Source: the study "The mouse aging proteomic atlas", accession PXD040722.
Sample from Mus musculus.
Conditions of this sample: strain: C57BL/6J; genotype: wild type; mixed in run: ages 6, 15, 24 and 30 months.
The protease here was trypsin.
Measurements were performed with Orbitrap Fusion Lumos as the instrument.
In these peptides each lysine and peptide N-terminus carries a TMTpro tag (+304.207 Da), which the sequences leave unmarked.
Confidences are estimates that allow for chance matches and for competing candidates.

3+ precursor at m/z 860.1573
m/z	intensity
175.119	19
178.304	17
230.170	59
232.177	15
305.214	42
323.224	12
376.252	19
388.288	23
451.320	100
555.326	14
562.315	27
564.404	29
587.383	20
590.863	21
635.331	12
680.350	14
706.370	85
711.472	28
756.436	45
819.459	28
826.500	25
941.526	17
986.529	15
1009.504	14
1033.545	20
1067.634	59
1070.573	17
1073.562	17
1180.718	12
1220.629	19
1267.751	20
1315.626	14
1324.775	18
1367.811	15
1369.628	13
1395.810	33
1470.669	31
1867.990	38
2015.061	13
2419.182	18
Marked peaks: 305.21 is whole tag, 451.32 is y1, 564.40 is y2, 590.86 is b5(2+), 711.47 is y3, 826.50 is y4, 941.53 is y5, 1067.63 is b4, 1070.57 is y6, 1180.72 is b5, 1267.75 is b6, 1324.78 is b7, 1367.81 is a8, 1395.81 is b8, 1867.99 is b12, 2015.06 is b13
Candidate peptides:
- SKNEISGALEDDFLK (confidence 0.99)
Modified residues: only the fixed ones | Molecular formula: C96[13C]21H191N21[15N]6O36 | Theoretical neutral mass: 2577.4472 Da | Error: +1.1 ppm | Cleavages seen: 11 of 14 | Measured neutral mass: 2577.450 Da | Order not fixed by the main ion series: S1-E4